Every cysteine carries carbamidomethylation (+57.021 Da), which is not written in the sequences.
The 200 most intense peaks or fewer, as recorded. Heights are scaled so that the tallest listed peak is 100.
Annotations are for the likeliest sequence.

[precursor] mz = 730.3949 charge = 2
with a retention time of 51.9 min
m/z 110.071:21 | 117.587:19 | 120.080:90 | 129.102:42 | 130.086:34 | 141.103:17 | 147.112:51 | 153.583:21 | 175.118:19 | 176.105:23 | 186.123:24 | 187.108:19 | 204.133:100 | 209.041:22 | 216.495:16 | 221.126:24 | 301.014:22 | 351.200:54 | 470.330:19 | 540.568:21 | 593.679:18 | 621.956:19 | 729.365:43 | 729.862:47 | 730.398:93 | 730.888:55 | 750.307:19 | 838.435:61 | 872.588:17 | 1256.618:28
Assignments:
m/z 120.08: imm(F)
m/z 129.10: y(1)-18
m/z 130.09: y(1)-17
m/z 147.11: y(1)
m/z 186.12: y(2)-18
m/z 187.11: y(2)-17
m/z 204.13: y(2)
m/z 351.20: y(3)
m/z 730.40: parent^2
m/z 838.44: b(8)
Best candidate: IEGGRIPDVATFGK
Confidence: good, 90%
Modifications: none
Mass error: -5.4 ppm
Intensity explained: 54%
Taxon: Nitrospira moscoviensis
Measured neutral mass: 1458.775 Da
Residues the ladder does not order: I1-D8, V9-T11

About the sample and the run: The biological material was derived from Nitrospira moscoviensis. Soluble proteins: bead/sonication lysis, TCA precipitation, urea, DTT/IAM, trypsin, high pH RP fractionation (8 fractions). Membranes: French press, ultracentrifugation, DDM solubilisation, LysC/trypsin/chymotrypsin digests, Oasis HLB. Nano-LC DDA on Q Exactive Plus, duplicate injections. Conditions of this sample: run type: fraction series; strain: M-1; genome: NZ_CP011801.1; material: cells; medium: NOB mineral salts medium with nitrite; setting: membrane bioreactor, steady state; extract: soluble protein fraction, high pH reversed-phase fractionated; fraction: high pH fraction 5. Enzyme: trypsin.